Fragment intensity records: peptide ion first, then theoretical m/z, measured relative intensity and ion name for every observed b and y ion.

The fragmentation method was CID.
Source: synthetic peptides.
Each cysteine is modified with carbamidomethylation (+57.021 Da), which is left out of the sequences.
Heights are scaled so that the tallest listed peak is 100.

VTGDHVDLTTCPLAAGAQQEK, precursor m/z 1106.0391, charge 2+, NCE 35
add_peak(373.172, 1) b4
add_peak(404.214, 4) y3
add_peak(510.231, 14) b5
add_peak(520.256, 1) b10++
add_peak(532.273, 4) y4
add_peak(600.272, 1) b11++
add_peak(603.310, 7) y5
add_peak(609.299, 30) b6
add_peak(637.314, 2) y12++
add_peak(648.798, 1) b12++
add_peak(660.331, 41) y6
add_peak(724.326, 38) b7
add_peak(731.368, 55) y7
add_peak(740.859, 1) b14++
add_peak(744.380, 1) y14++
add_peak(776.377, 1) b15++
add_peak(801.893, 1) y15++
add_peak(802.405, 41) y8
add_peak(804.888, 3) b16++
add_peak(837.410, 49) b8
add_peak(840.406, 3) b17++
add_peak(851.427, 1) y16++
add_peak(904.436, 3) b18++
add_peak(915.489, 5) y9
add_peak(919.957, 65) y17++
add_peak(938.458, 24) b9
add_peak(968.465, 4) b19++
add_peak(977.470, 5) y18++
add_peak(1005.981, 19) y19++
add_peak(1012.542, 100) y10
add_peak(1032.986, 8) b20++
add_peak(1039.505, 14) b10
add_peak(1056.505, 10) y20++
add_peak(1172.573, 45) y11
add_peak(1199.536, 44) b11
add_peak(1273.620, 43) y12
add_peak(1296.589, 2) b12
add_peak(1374.668, 65) y13
add_peak(1409.673, 26) b13
add_peak(1480.710, 38) b14
add_peak(1487.752, 35) y14
add_peak(1551.747, 35) b15
add_peak(1602.779, 45) y15
add_peak(1608.769, 5) b16
add_peak(1679.806, 8) b17
add_peak(1701.848, 14) y16
add_peak(1807.864, 6) b18
add_peak(1838.906, 1) y17
add_peak(1935.923, 1) b19

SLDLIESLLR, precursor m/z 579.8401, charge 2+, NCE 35
add_peak(175.119, 4) y1
add_peak(201.123, 11) b2
add_peak(288.203, 26) y2
add_peak(309.184, 1) y5++
add_peak(316.150, 26) b3
add_peak(365.727, 1) y6++
add_peak(401.287, 23) y3
add_peak(422.269, 1) y7++
add_peak(429.234, 28) b4
add_peak(479.782, 6) y8++
add_peak(488.319, 35) y4
add_peak(536.324, 4) y9++
add_peak(542.318, 45) b5
add_peak(617.362, 100) y5
add_peak(671.361, 19) b6
add_peak(730.446, 64) y6
add_peak(758.393, 8) b7
add_peak(843.530, 17) y7
add_peak(871.477, 16) b8
add_peak(958.557, 53) y8
add_peak(984.561, 11) b9

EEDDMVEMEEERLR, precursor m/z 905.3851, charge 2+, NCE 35
add_peak(259.092, 1) b2
add_peak(288.203, 2) y2
add_peak(374.119, 1) b3
add_peak(444.304, 7) y3
add_peak(481.740, 8) y7++
add_peak(489.146, 1) b4
add_peak(546.261, 4) y8++
add_peak(573.347, 8) y4
add_peak(595.795, 3) y9++
add_peak(620.187, 1) b5
add_peak(661.316, 100) y10++
add_peak(702.389, 7) y5
add_peak(718.829, 76) y11++
add_peak(719.255, 76) b6
add_peak(761.787, 1) b12++
add_peak(776.343, 27) y12++
add_peak(818.329, 1) b13++
add_peak(831.432, 5) y6
add_peak(840.864, 25) y13++
add_peak(848.298, 6) b7
add_peak(962.472, 9) y7
add_peak(979.338, 1) b8
add_peak(1091.515, 3) y8
add_peak(1108.381, 1) b9
add_peak(1190.583, 1) y9
add_peak(1237.423, 1) b10
add_peak(1366.466, 1) b11
add_peak(1522.567, 2) b12
add_peak(1551.678, 1) y12
add_peak(1635.651, 4) b13

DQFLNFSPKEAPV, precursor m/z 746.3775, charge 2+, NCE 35
add_peak(215.139, 14) y2
add_peak(244.093, 5) b2
add_peak(286.176, 2) y3
add_peak(364.203, 1) y7++
add_peak(391.161, 12) b3
add_peak(415.219, 1) y4
add_peak(504.245, 7) b4
add_peak(539.272, 1) b9++
add_peak(543.314, 3) y5
add_peak(551.301, 1) y10++
add_peak(603.793, 2) b10++
add_peak(618.288, 6) b5
add_peak(624.835, 5) y11++
add_peak(639.312, 9) b11++
add_peak(640.366, 44) y6
add_peak(687.838, 9) b12++
add_peak(727.398, 44) y7
add_peak(765.357, 20) b6
add_peak(852.389, 19) b7
add_peak(874.467, 18) y8
add_peak(949.441, 1) b8
add_peak(988.510, 25) y9
add_peak(1077.536, 1) b9
add_peak(1101.594, 7) y10
add_peak(1206.579, 6) b10
add_peak(1248.662, 5) y11
add_peak(1277.616, 100) b11
add_peak(1376.721, 1) y12

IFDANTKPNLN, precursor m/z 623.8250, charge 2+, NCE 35
add_peak(246.145, 4) y2
add_peak(261.160, 27) b2
add_peak(293.171, 2) y5++
add_peak(360.188, 1) y3
add_peak(376.187, 33) b3
add_peak(395.708, 1) b7++
add_peak(400.717, 1) y7++
add_peak(436.235, 2) y8++
add_peak(444.235, 1) b8++
add_peak(447.224, 21) b4
add_peak(457.241, 60) y4
add_peak(493.749, 3) y9++
add_peak(501.256, 2) b9++
add_peak(557.798, 23) b10++
add_peak(561.267, 21) b5
add_peak(567.283, 18) y10++
add_peak(585.336, 45) y5
add_peak(662.314, 26) b6
add_peak(686.383, 46) y6
add_peak(790.409, 37) b7
add_peak(800.426, 60) y7
add_peak(871.463, 26) y8
add_peak(887.462, 1) b8
add_peak(986.490, 100) y9
add_peak(1001.505, 11) b9
add_peak(1114.589, 26) b10
add_peak(1133.559, 4) y10

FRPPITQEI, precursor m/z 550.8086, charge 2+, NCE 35
add_peak(261.145, 5) y2
add_peak(304.177, 66) b2
add_peak(306.187, 1) b5++
add_peak(356.711, 1) b6++
add_peak(389.203, 4) y3
add_peak(401.230, 1) b3
add_peak(420.740, 6) b7++
add_peak(477.274, 2) y8++
add_peak(485.261, 100) b8++
add_peak(490.251, 15) y4
add_peak(498.282, 1) b4
add_peak(603.335, 1) y5
add_peak(611.366, 31) b5
add_peak(700.388, 1) y6
add_peak(712.414, 14) b6
add_peak(797.440, 97) y7
add_peak(840.473, 26) b7
add_peak(953.541, 1) y8
add_peak(969.515, 13) b8

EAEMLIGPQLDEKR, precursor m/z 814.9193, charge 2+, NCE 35
add_peak(303.214, 5) y2
add_peak(330.130, 4) b3
add_peak(432.257, 8) y3
add_peak(443.243, 11) y7++
add_peak(461.170, 5) b4
add_peak(471.754, 4) y8++
add_peak(528.296, 4) y9++
add_peak(547.283, 7) y4
add_peak(574.254, 18) b5
add_peak(584.838, 6) y10++
add_peak(650.358, 11) y11++
add_peak(660.367, 5) y5
add_peak(687.338, 11) b6
add_peak(714.879, 3) y12++
add_peak(744.360, 6) b7
add_peak(750.398, 20) y13++
add_peak(788.426, 3) y6
add_peak(885.479, 32) y7
add_peak(942.500, 100) y8
add_peak(969.471, 2) b9
add_peak(1055.584, 44) y9
add_peak(1082.555, 3) b10
add_peak(1168.668, 11) y10
add_peak(1197.582, 2) b11
add_peak(1299.709, 1) y11
add_peak(1326.625, 2) b12
add_peak(1428.752, 1) y12
add_peak(1454.720, 3) b13
add_peak(1499.789, 1) y13

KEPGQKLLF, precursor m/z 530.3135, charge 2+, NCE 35
add_peak(166.086, 2) y1
add_peak(258.145, 9) b2
add_peak(270.642, 1) b5++
add_peak(279.170, 6) y2
add_peak(334.690, 1) b6++
add_peak(353.218, 1) y6++
add_peak(355.198, 4) b3
add_peak(391.232, 3) b7++
add_peak(392.254, 1) y3
add_peak(401.745, 10) y7++
add_peak(412.219, 1) b4
add_peak(447.774, 50) b8++
add_peak(466.266, 1) y8++
add_peak(520.349, 3) y4
add_peak(540.278, 6) b5
add_peak(648.408, 1) y5
add_peak(668.373, 6) b6
add_peak(705.429, 2) y6
add_peak(781.457, 7) b7
add_peak(802.482, 100) y7
add_peak(894.541, 3) b8
add_peak(931.525, 11) y8